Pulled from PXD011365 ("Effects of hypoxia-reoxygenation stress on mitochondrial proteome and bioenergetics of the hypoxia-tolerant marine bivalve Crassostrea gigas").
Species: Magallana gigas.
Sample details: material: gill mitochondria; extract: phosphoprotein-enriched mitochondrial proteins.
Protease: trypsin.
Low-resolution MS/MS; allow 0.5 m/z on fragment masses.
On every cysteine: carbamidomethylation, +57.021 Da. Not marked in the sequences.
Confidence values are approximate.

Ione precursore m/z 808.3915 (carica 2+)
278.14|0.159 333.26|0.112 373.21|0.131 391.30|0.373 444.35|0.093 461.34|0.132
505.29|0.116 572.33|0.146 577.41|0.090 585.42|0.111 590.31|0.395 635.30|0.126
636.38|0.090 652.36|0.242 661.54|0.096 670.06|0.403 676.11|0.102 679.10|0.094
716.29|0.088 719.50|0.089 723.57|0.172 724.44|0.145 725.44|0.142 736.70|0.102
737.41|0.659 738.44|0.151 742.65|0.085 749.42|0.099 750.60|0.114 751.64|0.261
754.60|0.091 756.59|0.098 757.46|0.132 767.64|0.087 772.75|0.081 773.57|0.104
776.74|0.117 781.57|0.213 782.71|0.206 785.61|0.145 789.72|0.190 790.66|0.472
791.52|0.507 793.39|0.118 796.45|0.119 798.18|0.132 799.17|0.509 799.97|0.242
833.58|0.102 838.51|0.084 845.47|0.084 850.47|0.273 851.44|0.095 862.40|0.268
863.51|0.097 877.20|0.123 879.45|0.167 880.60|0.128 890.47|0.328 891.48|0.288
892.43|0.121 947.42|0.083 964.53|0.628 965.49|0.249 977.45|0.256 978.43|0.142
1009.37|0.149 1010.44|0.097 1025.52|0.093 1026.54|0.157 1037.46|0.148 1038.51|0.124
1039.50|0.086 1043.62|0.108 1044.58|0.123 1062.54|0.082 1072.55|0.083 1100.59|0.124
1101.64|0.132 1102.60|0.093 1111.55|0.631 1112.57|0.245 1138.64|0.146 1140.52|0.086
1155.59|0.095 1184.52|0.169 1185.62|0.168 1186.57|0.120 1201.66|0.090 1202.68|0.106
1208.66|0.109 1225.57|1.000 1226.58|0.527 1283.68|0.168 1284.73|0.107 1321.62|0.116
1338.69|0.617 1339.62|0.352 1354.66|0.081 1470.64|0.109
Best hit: NYLNFNLFEQADK
Conf.: confident
Alternatives: -
Modifications: none | Elemental formula: C74H106N18O23 | Calculated mass: 1614.7678 Da | Precursor error: +0.4 ppm | Measured neutral mass: 1614.768 Da
Ion assignments: 333.26 = y3, 461.34 = y4, 590.31 = y5, 737.41 = y6, 850.47 = y7, 964.53 = y8, 1111.55 = y9, 1225.57 = y10, 1338.69 = y11, 670.06 = y11^2, 751.64 = y12^2, 278.14 = b2, 391.30 = b3, 505.29 = b4, 652.36 = b5, 879.45 = b7, 1026.54 = b8, 1155.59 = b9, 1283.68 = b10, 1354.66 = b11, 572.33 = y5-18, 373.21 = b3-18, 635.30 = b5-17, 799.17 = p-18^2, 738.44 = y6 isotope, 851.44 = y7 isotope, 965.49 = y8 isotope, 1112.57 = y9 isotope, 1226.58 = y10 isotope, 1284.73 = b10 isotope, 1339.62 = y11 isotope